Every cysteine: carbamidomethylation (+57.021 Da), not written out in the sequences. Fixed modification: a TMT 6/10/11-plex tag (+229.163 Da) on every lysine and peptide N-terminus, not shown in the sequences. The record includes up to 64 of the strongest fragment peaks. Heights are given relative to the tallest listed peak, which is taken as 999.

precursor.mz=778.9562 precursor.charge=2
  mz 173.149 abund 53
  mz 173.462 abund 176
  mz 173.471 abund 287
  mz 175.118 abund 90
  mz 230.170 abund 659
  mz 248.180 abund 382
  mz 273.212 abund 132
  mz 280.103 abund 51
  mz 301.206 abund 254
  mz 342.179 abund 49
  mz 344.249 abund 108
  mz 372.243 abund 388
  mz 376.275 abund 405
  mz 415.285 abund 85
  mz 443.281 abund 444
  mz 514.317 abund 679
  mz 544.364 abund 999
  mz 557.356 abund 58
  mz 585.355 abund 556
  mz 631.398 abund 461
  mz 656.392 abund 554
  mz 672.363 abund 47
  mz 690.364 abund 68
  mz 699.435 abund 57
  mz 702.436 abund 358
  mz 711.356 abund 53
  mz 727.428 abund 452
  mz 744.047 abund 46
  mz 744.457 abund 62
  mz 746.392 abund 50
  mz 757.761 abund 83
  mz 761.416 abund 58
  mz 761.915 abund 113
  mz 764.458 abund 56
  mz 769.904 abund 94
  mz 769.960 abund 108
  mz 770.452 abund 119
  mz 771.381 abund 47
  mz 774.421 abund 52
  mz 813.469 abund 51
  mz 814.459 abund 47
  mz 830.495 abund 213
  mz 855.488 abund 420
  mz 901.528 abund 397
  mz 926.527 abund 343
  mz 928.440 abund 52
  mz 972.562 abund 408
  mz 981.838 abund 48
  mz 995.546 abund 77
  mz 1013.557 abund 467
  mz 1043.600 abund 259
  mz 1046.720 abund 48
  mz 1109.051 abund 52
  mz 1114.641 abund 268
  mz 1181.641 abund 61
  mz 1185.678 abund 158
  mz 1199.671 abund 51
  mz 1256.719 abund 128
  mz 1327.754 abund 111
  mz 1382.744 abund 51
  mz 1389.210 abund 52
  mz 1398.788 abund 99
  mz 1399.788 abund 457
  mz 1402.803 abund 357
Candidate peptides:
1) AAAAAAAQASPAK, 90%
Modifications: only the fixed ones; Chemical formula: C62[13C]8H119N17[15N]2O20; Precursor mass error: -7.0 ppm; Share of listed intensity explained: 76%; Bonds covered: 11 of 12; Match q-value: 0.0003; Protein match: Uncharacterized protein (CTHT_0007400, G0RYP3); Organism: Chaetomium thermophilum
Annotation:
376.275  y1
544.364  y3
631.398  y4
702.436  y5
830.495  y6
901.528  y7
972.562  y8
1043.600  y9
1114.641  y10
1185.678  y11
1256.719  y12
301.206  b1
372.243  b2
443.281  b3
514.317  b4
585.355  b5
656.392  b6
727.428  b7
855.488  b8
926.527  b9
1013.557  b10
1181.641  b12
813.469  y6-NH3
995.546  b10-H2O
273.212  a1
344.249  a2
415.285  a3
557.356  a5
699.435  a7
769.960  precursor-H2O 2+
770.452  precursor-NH3 2+
342.179  int AAAQ
230.170  whole tag

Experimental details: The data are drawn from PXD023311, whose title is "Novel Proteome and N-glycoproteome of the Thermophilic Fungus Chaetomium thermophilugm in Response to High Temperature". The sample under study is from Thermochaetoides thermophila. Recorded for this sample: strain: CGMCC 3.17990; material: mycelium; medium: CCM medium; time: 3 days growth; temperature: 30, 50 and 55 °C mixed in one TMT set; fraction: 13. Enzyme used for proteolysis: trypsin. Which instrument and fragmentation? Q Exactive Plus and HCD.